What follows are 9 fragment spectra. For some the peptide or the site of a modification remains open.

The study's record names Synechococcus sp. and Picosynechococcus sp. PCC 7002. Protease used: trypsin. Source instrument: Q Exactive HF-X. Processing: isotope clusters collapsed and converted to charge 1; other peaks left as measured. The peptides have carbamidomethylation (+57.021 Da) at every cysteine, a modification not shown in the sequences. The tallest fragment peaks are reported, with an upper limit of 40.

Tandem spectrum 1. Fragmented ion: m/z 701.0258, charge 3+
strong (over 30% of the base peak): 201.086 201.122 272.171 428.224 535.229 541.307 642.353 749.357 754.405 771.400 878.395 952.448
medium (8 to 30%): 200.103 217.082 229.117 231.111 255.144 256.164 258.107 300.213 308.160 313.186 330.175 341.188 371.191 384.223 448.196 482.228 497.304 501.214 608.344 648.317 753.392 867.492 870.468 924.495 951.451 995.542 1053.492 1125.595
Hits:
1. AIAQLQELGAEVETISCP(ox)R (fair, 70%)
Labelled peaks:
448.20 → y3
535.23 → y4
648.32 → y5
749.36 → y6
878.40 → y7
256.16 → b3
384.22 → b4
497.30 → b5
754.41 → b7
867.49 → b8
995.54 → b10
608.34 → b6-NH3
258.11 → int GAE
313.19 → int IAQ
371.19 → int LQE

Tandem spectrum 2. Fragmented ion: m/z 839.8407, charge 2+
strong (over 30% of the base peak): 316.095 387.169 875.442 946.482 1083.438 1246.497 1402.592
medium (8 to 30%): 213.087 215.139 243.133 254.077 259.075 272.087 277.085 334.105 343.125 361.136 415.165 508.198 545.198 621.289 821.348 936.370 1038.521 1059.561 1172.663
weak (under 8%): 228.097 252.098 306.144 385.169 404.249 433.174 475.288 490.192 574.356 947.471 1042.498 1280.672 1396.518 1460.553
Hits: no peptide assigned

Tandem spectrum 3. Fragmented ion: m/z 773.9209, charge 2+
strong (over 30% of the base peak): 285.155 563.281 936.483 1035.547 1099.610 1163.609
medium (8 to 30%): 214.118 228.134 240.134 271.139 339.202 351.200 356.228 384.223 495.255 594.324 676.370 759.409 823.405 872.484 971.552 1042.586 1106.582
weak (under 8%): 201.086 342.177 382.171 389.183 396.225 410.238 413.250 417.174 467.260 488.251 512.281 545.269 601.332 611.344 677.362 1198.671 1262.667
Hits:
1. GLNVGAVLM(ox)LPDGFK (firm, 99%)
Labelled peaks:
351.20 → y3
563.28 → y5
676.37 → y6
823.41 → y7
936.48 → y8
1035.55 → y9
1106.58 → y10
1163.61 → y11
1262.67 → y12
285.16 → b3
384.22 → b4
512.28 → b6
611.34 → b7
545.27 → y5-H2O
872.48 → y8-CH4SO
971.55 → y9-CH4SO
1042.59 → y10-CH4SO
1099.61 → y11-CH4SO
1198.67 → y12-CH4SO
495.26 → b6-NH3
594.32 → b7-NH3
356.23 → a4
214.12 → int NV
228.13 → int LN
271.14 → int NVG
342.18 → int NVGA
417.17 → int PDGF

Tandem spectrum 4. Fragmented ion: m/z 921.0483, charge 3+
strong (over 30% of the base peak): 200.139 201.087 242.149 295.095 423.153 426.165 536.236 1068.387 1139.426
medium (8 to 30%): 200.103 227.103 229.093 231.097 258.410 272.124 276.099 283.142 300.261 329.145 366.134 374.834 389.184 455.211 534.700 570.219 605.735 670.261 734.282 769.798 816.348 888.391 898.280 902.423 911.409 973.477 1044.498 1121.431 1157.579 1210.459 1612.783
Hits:
1. AVATGMM(diox)SGDDAAEAGAYFDYVIGAM(ox)E (speculative, 20%)
2. AVATGM(diox)MSGDDAAEAGAYFDYVIGAM(ox)E (speculative, 20%)
Labelled peaks under the best match:
295.10 → y2
366.13 → y3
423.15 → y4
536.24 → y5
242.15 → b3
1068.39 → b11
1139.43 → b12
1210.46 → b13
231.10 → y2-CH4SO
1121.43 → b12-H2O
200.10 → int AGA
272.12 → int AAE
276.10 → int GAM(ox)
329.15 → int AEAG
389.18 → int IGAM(ox)
426.17 → int YFD

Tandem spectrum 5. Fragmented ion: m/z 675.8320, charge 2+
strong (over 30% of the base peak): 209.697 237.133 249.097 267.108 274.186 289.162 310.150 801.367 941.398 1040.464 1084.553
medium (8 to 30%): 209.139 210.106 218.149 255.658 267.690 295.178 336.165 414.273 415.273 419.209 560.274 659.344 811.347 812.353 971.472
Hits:
1. EHLGLPDAEDVR (fair, 65%)
Labelled peaks:
274.19 → y2
801.37 → y7
971.47 → y9
1084.55 → y10
267.11 → b2
249.10 → b2-H2O

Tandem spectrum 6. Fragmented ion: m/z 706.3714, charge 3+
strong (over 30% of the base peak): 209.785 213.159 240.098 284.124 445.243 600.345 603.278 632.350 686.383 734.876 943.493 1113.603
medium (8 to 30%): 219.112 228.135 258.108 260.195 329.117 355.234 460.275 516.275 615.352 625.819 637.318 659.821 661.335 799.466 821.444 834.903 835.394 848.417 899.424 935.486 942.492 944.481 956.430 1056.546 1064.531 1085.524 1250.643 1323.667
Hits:
1. VLADHAGEYVQLIAVAPNSK and a sodium ion in place of a proton (+21.982 Da), position not fixed by the fragments (tentative, 40%)
Labelled peaks:
445.24 → y4
516.28 → y5
615.35 → y6
686.38 → y7
799.47 → y8
213.16 → b2
603.28 → b11^2+
659.82 → b12^2+
942.49 → b18^2+
944.48 → y18-NH3^2+
240.10 → int AGE-H2O
258.11 → int AGE
355.23 → int QLI

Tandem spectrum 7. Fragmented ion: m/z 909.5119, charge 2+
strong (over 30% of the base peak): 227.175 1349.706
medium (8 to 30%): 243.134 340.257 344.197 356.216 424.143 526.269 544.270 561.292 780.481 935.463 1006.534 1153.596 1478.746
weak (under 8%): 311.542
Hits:
1. ILIEPVFAQFVQAASGK (good, 90%)
Labelled peaks:
561.29 → y6
1006.53 → y10
1153.60 → y11
1349.71 → y13
1478.75 → y14
227.18 → b2
340.26 → b3
344.20 → y4-H2O
544.27 → y6-NH3
243.13 → int IE
356.22 → int LIE

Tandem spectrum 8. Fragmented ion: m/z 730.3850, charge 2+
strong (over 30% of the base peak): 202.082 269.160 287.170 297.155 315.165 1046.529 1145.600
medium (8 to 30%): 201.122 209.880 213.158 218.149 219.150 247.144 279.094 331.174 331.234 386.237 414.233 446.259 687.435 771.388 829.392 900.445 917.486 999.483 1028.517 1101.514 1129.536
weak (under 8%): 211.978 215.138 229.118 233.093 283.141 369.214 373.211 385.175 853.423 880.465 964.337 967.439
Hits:
1. GGSLVEDDKIDLAK (firm, 99%)
Labelled peaks:
218.15 → y2
331.23 → y3
446.26 → y4
687.44 → y6
917.49 → y8
1046.53 → y9
1145.60 → y10
202.08 → b3
315.17 → b4
414.23 → b5
1129.54 → b11
201.12 → y2-NH3
1028.52 → y9-H2O
297.16 → b4-H2O
287.17 → a4
386.24 → a5
213.16 → int LV
229.12 → int VE

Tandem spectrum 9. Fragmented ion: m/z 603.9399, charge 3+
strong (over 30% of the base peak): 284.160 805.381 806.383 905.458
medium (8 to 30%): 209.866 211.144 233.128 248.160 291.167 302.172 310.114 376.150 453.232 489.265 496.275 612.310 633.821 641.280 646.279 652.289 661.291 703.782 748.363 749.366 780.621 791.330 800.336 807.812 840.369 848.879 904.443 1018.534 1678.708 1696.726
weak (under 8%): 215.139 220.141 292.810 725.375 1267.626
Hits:
1. IPYDHSQQQVLGDGSK plus a calcium ion in place of two protons (+37.947 Da), site not determined (tentative, 40%)
Labelled peaks:
291.17 → y3
661.29 → y12^2+
800.34 → y14^2+
1696.73 → y15
848.88 → y15^2+
211.14 → b2
652.29 → y12-H2O^2+
791.33 → y14-H2O^2+
1678.71 → y15-H2O
376.15 → int PYD